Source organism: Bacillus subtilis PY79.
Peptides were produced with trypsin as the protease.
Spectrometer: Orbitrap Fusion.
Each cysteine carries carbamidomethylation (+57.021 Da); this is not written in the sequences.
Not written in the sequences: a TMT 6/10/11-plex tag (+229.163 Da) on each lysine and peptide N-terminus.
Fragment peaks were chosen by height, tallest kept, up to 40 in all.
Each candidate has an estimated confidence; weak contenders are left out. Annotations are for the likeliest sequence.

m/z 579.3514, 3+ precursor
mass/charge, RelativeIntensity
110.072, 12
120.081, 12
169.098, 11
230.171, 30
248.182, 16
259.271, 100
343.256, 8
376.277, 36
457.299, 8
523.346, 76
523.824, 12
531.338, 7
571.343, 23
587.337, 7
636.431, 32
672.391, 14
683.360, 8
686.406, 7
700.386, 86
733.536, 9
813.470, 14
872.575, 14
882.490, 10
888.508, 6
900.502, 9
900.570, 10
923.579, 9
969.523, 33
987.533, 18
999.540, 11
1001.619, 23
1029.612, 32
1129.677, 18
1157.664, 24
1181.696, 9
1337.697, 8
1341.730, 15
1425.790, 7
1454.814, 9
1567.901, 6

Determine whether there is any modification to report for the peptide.
None to report.

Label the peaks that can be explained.
376.277  y1
523.346  y2
636.431  y3
923.579  y6
343.256  b1
457.299  b2
571.343  b3
700.386  b4
813.470  b5
900.502  b6
987.533  b7
683.360  b4-NH3
882.490  b6-H2O
969.523  b7-H2O
672.391  a4
120.081  imm(F)
230.171  cleaved tag

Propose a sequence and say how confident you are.
LNNEISSLIFK
Probability: 0.99

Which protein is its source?
Phosphoribosylaminoimidazole-succinocarboxamide synthase (purC, P12046), residues 51 to 61.

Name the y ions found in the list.
y1, y2, y3 and y6.

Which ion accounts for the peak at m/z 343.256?
The m/z 343.256 peak is b1, meaning the first residue (L), charge 1+.